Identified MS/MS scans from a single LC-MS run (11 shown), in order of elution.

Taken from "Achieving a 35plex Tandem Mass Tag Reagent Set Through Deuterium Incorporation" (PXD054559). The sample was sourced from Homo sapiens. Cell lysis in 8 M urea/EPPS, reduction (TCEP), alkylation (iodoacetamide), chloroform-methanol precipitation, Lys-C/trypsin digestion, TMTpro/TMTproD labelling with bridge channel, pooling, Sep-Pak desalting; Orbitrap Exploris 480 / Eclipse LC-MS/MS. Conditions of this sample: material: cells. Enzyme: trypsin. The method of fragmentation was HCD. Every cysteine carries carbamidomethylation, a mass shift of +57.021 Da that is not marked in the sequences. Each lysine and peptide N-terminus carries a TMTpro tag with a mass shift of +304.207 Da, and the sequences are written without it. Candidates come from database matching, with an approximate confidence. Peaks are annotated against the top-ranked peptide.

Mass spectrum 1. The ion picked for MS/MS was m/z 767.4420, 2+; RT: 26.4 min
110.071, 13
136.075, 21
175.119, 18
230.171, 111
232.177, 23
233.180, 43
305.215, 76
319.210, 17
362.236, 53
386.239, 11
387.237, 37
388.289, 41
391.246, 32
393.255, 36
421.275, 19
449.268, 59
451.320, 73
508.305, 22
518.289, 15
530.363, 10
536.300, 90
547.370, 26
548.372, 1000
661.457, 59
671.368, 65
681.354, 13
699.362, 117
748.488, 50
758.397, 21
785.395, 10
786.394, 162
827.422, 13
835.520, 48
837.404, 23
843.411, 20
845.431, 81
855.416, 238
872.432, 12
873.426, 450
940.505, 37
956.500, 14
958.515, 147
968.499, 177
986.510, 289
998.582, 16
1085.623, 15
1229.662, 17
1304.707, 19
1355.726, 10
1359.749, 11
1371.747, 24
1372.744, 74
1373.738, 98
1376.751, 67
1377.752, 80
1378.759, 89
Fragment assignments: 451.320 -> y1 +K; 548.372 -> y2 +P; 661.457 -> y3 +I; 748.488 -> y4 +S; 835.520 -> y5 +S; 998.582 -> y6 +Y; 1085.623 -> y7 +S; 362.236 -> b1 +G; 449.268 -> b2 +S; 536.300 -> b3 +S; 699.362 -> b4 +Y; 786.394 -> b5 +S; 873.426 -> b6 +S; 986.510 -> b7 +I; 530.363 -> y2-H2O; 518.289 -> b3-H2O; 681.354 -> b4-H2O; 855.416 -> b6-H2O; 968.499 -> b7-H2O; 421.275 -> a2; 508.305 -> a3; 671.368 -> a4; 758.397 -> a5; 845.431 -> a6; 958.515 -> a7; 136.075 -> imm Y; 305.215 -> cleaved tag
Candidate: GSSYSSIPK - 99%
Precursor mass error: -0.1 ppm
Explained intensity: 77%

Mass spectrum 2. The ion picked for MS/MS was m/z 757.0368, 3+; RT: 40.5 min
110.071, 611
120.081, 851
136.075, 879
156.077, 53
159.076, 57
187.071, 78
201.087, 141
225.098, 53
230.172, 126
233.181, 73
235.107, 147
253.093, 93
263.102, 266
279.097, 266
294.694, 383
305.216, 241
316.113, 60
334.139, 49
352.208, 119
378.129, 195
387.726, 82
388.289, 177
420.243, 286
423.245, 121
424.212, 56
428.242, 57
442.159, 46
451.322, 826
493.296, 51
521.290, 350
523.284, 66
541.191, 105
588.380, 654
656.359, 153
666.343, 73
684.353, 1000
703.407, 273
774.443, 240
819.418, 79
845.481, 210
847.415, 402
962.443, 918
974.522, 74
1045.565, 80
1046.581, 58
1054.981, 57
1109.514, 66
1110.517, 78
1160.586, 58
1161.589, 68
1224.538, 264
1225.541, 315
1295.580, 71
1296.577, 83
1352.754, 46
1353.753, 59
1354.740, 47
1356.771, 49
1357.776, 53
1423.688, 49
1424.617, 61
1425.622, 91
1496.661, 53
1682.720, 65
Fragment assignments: 451.322 -> y1 +K; 588.380 -> y2 +H; 294.694 -> y2^2; 703.407 -> y3 +D; 352.208 -> y3^2; 774.443 -> y4 +A; 387.726 -> y4^2; 845.481 -> y5 +A; 423.245 -> y5^2; 974.522 -> y6 +E; 1045.565 -> y7 +A; 523.284 -> y7^2; 1160.586 -> y8 +D; 420.243 -> b1 +D; 521.290 -> b2 +T; 684.353 -> b3 +Y; 847.415 -> b4 +Y; 962.443 -> b5 +D; 1109.514 -> b6 +F; 1224.538 -> b7 +D; 1295.580 -> b8 +A; 1424.617 -> b9 +E; 666.343 -> b3-H2O; 493.296 -> a2; 656.359 -> a3; 819.418 -> a4; 159.076 -> DA-CO internal; 187.071 -> DA internal; 201.087 -> AE internal; 225.098 -> DH-CO internal; 235.107 -> DF-CO internal; 253.093 -> DH internal; 263.102 -> DF internal; 279.097 -> YD internal; 316.113 -> DAE internal; 334.139 -> FDA internal; 378.129 -> DFD internal; 442.159 -> YYD internal; 541.191 -> YDFD internal; 110.071 -> imm H; 120.081 -> imm F; 136.075 -> imm Y; 305.216 -> cleaved tag; 1110.517 -> b6 13C; 1161.589 -> y8 13C; 1225.541 -> b7 13C; 1296.577 -> b8 13C; 1425.622 -> b9 13C
Candidate: DTYYDFDAEAADHK - 99%
Precursor mass error: +2.4 ppm
Explained intensity: 92%

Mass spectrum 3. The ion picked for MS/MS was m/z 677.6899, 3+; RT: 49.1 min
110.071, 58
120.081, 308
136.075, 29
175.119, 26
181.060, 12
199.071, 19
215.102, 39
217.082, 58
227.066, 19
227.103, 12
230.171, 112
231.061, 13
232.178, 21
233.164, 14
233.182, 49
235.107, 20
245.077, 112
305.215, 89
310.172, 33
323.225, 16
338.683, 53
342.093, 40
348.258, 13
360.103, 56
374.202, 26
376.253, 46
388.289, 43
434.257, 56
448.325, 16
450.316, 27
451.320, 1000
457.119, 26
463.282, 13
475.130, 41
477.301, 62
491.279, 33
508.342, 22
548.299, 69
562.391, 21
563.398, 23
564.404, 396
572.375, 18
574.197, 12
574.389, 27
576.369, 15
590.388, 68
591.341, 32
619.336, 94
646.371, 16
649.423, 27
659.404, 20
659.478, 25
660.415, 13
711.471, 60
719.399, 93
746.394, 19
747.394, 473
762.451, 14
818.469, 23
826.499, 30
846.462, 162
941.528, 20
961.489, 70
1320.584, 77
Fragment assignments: 451.320 -> y1 +K; 564.404 -> y2 +I; 711.471 -> y3 +F; 826.499 -> y4 +D; 941.528 -> y5 +D; 434.257 -> b1 +E; 491.279 -> b2 +G; 548.299 -> b3 +G; 619.336 -> b4 +A; 747.394 -> b6 +GA; 846.462 -> b7 +V; 961.489 -> b8 +D; 1320.584 -> b11 +EDD; 463.282 -> a2; 591.341 -> a4; 719.399 -> a6; 818.469 -> a7; 215.102 -> VD internal; 217.082 -> DE-CO internal; 227.066 -> DE-H2O internal; 231.061 -> DD internal; 245.077 -> DE internal; 342.093 -> DED-H2O internal; 360.103 -> DED internal; 475.130 -> DEDD internal; 120.081 -> imm F; 305.215 -> cleaved tag
Candidate: EGGAGAVDEDDFIK - 99%
Precursor mass error: +1.2 ppm
Explained intensity: 76%

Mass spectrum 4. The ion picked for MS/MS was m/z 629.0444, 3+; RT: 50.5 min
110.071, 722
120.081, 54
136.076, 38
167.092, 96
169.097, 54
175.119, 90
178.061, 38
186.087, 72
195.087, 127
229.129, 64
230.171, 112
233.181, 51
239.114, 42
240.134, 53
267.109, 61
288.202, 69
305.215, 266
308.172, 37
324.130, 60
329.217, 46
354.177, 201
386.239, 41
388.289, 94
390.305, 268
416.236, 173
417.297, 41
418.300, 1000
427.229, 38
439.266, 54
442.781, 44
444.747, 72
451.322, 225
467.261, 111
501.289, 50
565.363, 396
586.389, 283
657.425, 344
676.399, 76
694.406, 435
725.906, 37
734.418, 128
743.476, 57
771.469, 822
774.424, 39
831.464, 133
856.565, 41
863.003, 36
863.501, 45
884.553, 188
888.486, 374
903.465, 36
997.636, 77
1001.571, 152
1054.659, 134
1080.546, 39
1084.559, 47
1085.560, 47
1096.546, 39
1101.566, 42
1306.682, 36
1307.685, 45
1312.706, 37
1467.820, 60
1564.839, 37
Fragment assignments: 451.322 -> y1 +K; 565.363 -> y2 +N; 694.406 -> y3 +E; 831.464 -> y4 +H; 416.236 -> y4^2; 888.486 -> y5 +G; 444.747 -> y5^2; 1001.571 -> y6 +L; 501.289 -> y6^2; 1467.820 -> y11; 734.418 -> y11^2; 418.300 -> b1 +I; 586.389 -> b3 +PA; 657.425 -> b4 +A; 771.469 -> b5 +N; 884.553 -> b6 +I; 997.636 -> b7 +L; 1054.659 -> b8 +G; 676.399 -> y3-H2O; 725.906 -> y11-NH3^2; 390.305 -> a1; 743.476 -> a5; 167.092 -> GH-CO internal; 169.097 -> PA internal; 186.087 -> AN internal; 195.087 -> GH internal; 239.114 -> HE-CO internal; 240.134 -> PAA internal; 267.109 -> HE internal; 308.172 -> LGH internal; 324.130 -> GHE internal; 354.177 -> PAAN internal; 467.261 -> PAANI internal; 110.071 -> imm H; 305.215 -> cleaved tag
Candidate: IPAANILGHENK - 99%
Precursor mass error: +1.9 ppm
Explained intensity: 84%

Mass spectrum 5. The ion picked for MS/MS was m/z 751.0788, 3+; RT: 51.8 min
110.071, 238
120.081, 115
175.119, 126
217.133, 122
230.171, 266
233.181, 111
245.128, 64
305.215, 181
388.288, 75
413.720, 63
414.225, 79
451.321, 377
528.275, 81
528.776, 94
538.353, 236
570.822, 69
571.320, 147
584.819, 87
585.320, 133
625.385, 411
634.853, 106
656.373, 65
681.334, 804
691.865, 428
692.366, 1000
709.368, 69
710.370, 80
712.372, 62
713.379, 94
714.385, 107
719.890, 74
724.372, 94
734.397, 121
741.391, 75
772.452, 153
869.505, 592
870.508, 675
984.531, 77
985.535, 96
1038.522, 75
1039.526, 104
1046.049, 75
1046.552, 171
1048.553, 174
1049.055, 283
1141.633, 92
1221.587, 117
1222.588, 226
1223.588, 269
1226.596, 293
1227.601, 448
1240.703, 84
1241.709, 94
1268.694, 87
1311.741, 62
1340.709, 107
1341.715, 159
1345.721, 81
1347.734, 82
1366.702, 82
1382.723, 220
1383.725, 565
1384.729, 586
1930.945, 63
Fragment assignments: 451.321 -> y1 +K; 538.353 -> y2 +S; 625.385 -> y3 +S; 772.452 -> y4 +F; 869.505 -> y5 +P; 984.531 -> y6 +D; 413.720 -> b4^2; 528.275 -> b6^2 +QT; 584.819 -> b7^2 +I; 1382.723 -> b9 +VD; 691.865 -> b9^2; 1038.522 -> b6-NH3; 120.081 -> imm F; 305.215 -> cleaved tag; 528.776 -> b6^2 13C
Candidate: SYRDQTIVDPFSSK - 99%
Precursor mass error: +0.2 ppm
Explained intensity: 26%

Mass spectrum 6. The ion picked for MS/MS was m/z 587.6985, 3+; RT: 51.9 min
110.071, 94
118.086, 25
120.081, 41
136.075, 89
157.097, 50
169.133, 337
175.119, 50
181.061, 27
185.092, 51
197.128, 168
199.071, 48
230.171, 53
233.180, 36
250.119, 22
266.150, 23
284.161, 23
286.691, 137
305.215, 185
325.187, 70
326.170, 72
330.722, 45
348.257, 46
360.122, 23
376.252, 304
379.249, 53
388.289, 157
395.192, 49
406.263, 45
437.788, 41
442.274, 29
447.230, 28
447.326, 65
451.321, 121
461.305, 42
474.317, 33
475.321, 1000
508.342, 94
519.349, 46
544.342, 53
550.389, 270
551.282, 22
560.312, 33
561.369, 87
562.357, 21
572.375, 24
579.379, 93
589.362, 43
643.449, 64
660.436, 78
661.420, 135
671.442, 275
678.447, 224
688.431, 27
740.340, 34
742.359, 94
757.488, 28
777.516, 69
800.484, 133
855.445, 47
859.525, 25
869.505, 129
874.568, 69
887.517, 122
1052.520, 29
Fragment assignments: 118.086 -> y1 +V; 550.389 -> y2 +K; 678.447 -> y3 +Q; 777.516 -> y4 +V; 874.568 -> y5 +P; 437.788 -> y5^2; 376.252 -> b1 +A; 475.321 -> b2 +V; 572.375 -> b3 +P; 671.442 -> b4 +V; 800.484 -> b5 +E; 887.517 -> b6 +S; 660.436 -> y3-H2O; 661.420 -> y3-NH3; 869.505 -> b6-H2O; 348.257 -> a1; 447.326 -> a2; 643.449 -> a4; 859.525 -> a6; 157.097 -> SP-CO internal; 169.133 -> VP-CO internal; 185.092 -> SP internal; 197.128 -> VP internal; 266.150 -> SPV-H2O internal; 284.161 -> SPV internal; 325.187 -> PVQ internal; 326.170 -> PVE internal; 561.369 -> QK internal; 757.488 -> PVQK internal; 305.215 -> cleaved tag
Candidate: AVPVESPVQKV - 99%
Precursor mass error: +2.5 ppm
Explained intensity: 69%

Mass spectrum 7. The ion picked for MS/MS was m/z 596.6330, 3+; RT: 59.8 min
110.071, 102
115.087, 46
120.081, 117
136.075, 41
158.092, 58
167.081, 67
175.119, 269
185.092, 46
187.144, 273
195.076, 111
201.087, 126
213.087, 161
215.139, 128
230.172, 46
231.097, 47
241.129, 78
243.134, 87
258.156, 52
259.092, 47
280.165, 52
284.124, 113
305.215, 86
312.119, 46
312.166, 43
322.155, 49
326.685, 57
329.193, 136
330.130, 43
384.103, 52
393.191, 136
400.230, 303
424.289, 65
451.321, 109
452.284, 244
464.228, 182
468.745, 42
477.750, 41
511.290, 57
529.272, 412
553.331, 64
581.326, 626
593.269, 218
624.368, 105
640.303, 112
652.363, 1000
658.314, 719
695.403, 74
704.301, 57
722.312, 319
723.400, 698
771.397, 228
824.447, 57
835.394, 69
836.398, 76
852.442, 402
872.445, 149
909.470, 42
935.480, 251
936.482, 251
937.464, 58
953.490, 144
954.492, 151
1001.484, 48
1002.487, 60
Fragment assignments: 175.119 -> y1 +R; 322.155 -> y2 +M[Oxidation]; 393.191 -> y3 +A; 464.228 -> y4 +A; 593.269 -> y5 +E; 722.312 -> y6 +E; 835.394 -> y7 +L; 452.284 -> b1 +F; 581.326 -> b2 +E; 652.363 -> b3 +A; 723.400 -> b4 +A; 852.442 -> b5 +E; 953.490 -> b6 +T; 158.092 -> y1-NH3; 258.156 -> y2-CH4SO; 329.193 -> y3-CH4SO; 400.230 -> y4-CH4SO; 529.272 -> y5-CH4SO; 658.314 -> y6-CH4SO; 704.301 -> y6-H2O; 771.397 -> y7-CH4SO; 872.445 -> y8-CH4SO; 1001.484 -> y9-CH4SO; 935.480 -> b6-H2O; 424.289 -> a1; 553.331 -> a2; 624.368 -> a3; 695.403 -> a4; 824.447 -> a5; 187.144 -> TL-CO internal; 201.087 -> EA internal; 213.087 -> ET-H2O internal; 215.139 -> TL internal; 231.097 -> ET internal; 243.134 -> LE internal; 259.092 -> EE internal; 312.119 -> EEA-H2O internal; 330.130 -> EEA internal; 120.081 -> imm F; 305.215 -> cleaved tag; 936.482 -> b6-H2O 13C; 954.492 -> b6 13C; 1002.487 -> y9-CH4SO 13C
Candidate: FEAAETLEEAAM[Oxidation]R - 99%
Precursor mass error: +2.2 ppm
Explained intensity: 86%

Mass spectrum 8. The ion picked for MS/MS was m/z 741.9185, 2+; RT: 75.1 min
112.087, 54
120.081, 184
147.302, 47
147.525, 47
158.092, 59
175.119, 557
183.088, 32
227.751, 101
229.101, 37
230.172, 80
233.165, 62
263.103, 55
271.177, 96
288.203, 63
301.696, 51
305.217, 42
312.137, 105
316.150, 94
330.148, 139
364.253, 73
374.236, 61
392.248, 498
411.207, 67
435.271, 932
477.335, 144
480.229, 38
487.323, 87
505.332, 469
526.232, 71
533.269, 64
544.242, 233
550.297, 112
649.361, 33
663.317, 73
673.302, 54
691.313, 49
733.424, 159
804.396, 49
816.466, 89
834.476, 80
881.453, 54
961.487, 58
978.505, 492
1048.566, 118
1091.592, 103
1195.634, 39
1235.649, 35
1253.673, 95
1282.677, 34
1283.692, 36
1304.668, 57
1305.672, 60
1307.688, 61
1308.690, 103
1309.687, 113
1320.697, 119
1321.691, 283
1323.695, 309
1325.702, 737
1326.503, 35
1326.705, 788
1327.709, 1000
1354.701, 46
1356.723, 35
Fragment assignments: 175.119 -> y1 +R; 288.203 -> y2 +I; 435.271 -> y3 +F; 550.297 -> y4 +D; 649.361 -> y5 +V; 881.453 -> y7 +MT; 978.505 -> y8 +P; 1091.592 -> y9 +I; 392.248 -> b1 +S; 505.332 -> b2 +I; 733.424 -> b4 +PM; 834.476 -> b5 +T; 1048.566 -> b7 +VD; 1195.634 -> b8 +F; 158.092 -> y1-NH3; 271.177 -> y2-NH3; 533.269 -> y4-NH3; 961.487 -> y8-NH3; 487.323 -> b2-H2O; 816.466 -> b5-H2O; 364.253 -> a1; 477.335 -> a2; 229.101 -> PM internal; 263.103 -> DF internal; 312.137 -> PMT-H2O internal; 316.150 -> TVD internal; 330.148 -> PMT internal; 544.242 -> PMTVD internal; 691.313 -> PMTVDF internal; 112.087 -> imm R-NH3; 120.081 -> imm F; 305.217 -> cleaved tag
Candidate: SIPMTVDFIR - 99%
Precursor mass error: -0.8 ppm
Explained intensity: 53%

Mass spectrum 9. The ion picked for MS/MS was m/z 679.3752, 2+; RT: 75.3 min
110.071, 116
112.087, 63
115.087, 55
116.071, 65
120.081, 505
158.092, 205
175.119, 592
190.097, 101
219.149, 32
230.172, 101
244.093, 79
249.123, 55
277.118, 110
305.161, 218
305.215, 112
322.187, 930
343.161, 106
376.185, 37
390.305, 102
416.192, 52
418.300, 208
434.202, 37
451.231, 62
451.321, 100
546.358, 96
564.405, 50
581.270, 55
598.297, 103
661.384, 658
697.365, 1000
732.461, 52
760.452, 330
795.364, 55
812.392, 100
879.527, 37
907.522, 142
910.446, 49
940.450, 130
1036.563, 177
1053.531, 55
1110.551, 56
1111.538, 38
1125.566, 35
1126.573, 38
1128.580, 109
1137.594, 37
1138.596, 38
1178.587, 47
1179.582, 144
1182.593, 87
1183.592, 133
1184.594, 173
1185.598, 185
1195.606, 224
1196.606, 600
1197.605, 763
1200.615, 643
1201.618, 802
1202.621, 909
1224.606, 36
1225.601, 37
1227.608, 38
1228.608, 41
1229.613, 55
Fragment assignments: 175.119 -> y1 +R; 322.187 -> y2 +F; 451.231 -> y3 +E; 598.297 -> y4 +F; 697.365 -> y5 +V; 812.392 -> y6 +D; 940.450 -> y7 +Q; 418.300 -> b1 +L; 546.358 -> b2 +Q; 661.384 -> b3 +D; 760.452 -> b4 +V; 907.522 -> b5 +F; 1036.563 -> b6 +E; 158.092 -> y1-NH3; 305.161 -> y2-NH3; 434.202 -> y3-NH3; 581.270 -> y4-NH3; 795.364 -> y6-NH3; 390.305 -> a1; 732.461 -> a4; 879.527 -> a5; 244.093 -> QD internal; 249.123 -> FE-CO internal; 277.118 -> FE internal; 343.161 -> QDV internal; 376.185 -> VFE internal; 112.087 -> imm R-NH3; 120.081 -> imm F; 305.215 -> cleaved tag
Candidate: LQDVFEFR - 99%
Precursor mass error: -0.3 ppm
Explained intensity: 51%

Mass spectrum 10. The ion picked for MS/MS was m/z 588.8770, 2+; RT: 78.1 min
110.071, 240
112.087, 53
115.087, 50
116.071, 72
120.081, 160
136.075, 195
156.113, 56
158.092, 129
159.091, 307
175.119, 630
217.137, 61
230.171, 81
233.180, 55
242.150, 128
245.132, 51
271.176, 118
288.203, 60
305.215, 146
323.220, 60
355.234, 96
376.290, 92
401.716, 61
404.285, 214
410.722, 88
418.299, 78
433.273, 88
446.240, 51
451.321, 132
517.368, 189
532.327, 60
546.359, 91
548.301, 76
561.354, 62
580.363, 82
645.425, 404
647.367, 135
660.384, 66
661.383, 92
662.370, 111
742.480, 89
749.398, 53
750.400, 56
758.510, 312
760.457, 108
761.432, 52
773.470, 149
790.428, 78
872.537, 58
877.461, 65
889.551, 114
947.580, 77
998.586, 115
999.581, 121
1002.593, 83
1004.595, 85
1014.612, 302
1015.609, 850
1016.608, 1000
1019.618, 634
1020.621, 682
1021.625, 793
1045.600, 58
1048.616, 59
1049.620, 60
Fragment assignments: 175.119 -> y1 +R; 288.203 -> y2 +L; 532.327 -> y4 +LM; 660.384 -> y5 +Q; 773.470 -> y6 +L; 404.285 -> b1 +V; 517.368 -> b2 +L; 645.425 -> b3 +Q; 758.510 -> b4 +L; 889.551 -> b5 +M; 158.092 -> y1-NH3; 271.176 -> y2-NH3; 376.290 -> a1; 580.363 -> prec-NH3^2; 355.234 -> LQL internal; 112.087 -> imm R-NH3; 305.215 -> cleaved tag
Candidate: VLQLMLR - 99%
Precursor mass error: +0.8 ppm
Explained intensity: 27%

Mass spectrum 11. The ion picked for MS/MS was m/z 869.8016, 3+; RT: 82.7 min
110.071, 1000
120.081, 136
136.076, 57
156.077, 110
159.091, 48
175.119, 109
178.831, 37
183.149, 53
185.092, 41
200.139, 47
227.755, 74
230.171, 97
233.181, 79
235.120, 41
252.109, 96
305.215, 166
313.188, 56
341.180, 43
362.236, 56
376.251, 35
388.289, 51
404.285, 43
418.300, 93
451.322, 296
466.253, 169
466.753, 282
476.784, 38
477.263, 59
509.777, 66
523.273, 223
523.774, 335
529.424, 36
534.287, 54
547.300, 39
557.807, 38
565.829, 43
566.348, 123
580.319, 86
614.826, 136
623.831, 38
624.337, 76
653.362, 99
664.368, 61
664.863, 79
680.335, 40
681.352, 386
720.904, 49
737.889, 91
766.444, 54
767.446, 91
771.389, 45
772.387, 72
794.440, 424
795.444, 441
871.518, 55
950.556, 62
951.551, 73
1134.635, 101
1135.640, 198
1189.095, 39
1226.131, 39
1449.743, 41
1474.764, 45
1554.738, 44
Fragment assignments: 451.322 -> y1 +K; 566.348 -> y2 +D; 950.556 -> y6; 1134.635 -> y8 +PS; 362.236 -> b1 +G; 477.263 -> b2 +D; 534.287 -> b3 +G; 681.352 -> b4 +F; 794.440 -> b5 +I; 466.253 -> b6^2 +H; 523.273 -> b7^2 +N; 614.826 -> b9-NH3^2; 653.362 -> a4; 766.444 -> a5; 185.092 -> PS internal; 252.109 -> HN internal; 341.180 -> PSGV internal; 110.071 -> imm H; 120.081 -> imm F; 305.215 -> cleaved tag; 951.551 -> y6 13C
Candidate: GDGFIHNLSLDPSGVLDDK - 99%
Precursor mass error: -0.3 ppm
Explained intensity: 52%